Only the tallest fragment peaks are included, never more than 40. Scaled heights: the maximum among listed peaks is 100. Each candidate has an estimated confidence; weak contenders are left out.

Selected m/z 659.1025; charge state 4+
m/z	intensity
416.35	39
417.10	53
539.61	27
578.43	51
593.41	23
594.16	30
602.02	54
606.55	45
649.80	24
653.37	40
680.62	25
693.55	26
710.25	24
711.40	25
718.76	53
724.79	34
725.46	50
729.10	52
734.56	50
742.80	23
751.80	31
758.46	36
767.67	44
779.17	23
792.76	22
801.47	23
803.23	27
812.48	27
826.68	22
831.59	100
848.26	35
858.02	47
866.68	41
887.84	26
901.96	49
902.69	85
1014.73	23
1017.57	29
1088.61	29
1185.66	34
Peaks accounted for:
606.55 → y5+
734.56 → y6+
831.59 → y7+
416.35 → y7++
902.69 → y8+
1017.57 → y9+
1088.61 → y10+
1185.66 → y11+
593.41 → y11++
649.80 → y12++
718.76 → y13++
812.48 → y21+++
724.79 → b12++
866.68 → b15++
578.43 → b15+++
901.96 → b16++
602.02 → b16+++
1014.73 → b18++
Call: AKNEDVIHKYHLPADAPQFIQAK
Match confidence: near certain
Theoretical neutral mass: 2632.3762 Da | Precursor mass error: +1.8 ppm | Explained intensity: 53% | Protein: Nebulin isoform X1 (NEB, A0ABM5F1Q5) | Precursor neutral mass: 2632.381 Da | Order taken from the database: A1-K2, N3-Y10, F19-K23

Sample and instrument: Source species: Pogona vitticeps. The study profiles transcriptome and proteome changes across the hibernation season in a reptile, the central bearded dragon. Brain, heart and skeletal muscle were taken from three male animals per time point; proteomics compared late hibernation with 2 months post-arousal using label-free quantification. Tissue homogenized in RIPA buffer with protease inhibitors, trypsin digestion, nanoLC C18 60 min gradient, Orbitrap Fusion Lumos positive DDA, HCD with ion-trap MS2, label-free quantification, Mascot search. Peptides were produced with trypsin as the protease. MS used: Orbitrap Fusion Lumos. Fragment masses are of low resolution, good to about 0.5 m/z.